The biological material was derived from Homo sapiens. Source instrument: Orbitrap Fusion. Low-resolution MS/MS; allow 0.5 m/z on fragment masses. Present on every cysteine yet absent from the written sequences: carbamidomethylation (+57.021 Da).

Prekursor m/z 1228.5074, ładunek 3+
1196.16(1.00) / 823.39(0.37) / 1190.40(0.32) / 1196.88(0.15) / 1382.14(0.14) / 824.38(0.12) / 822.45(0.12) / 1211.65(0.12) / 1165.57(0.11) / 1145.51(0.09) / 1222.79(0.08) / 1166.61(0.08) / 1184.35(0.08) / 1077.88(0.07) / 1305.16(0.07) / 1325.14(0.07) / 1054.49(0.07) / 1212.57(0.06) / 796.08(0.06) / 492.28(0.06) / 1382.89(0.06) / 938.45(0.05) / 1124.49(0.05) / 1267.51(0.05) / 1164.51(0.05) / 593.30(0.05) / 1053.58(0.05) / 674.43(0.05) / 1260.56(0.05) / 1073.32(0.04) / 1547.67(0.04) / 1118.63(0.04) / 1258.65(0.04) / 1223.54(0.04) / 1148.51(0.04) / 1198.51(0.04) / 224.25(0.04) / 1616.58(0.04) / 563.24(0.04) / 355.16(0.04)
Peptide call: none found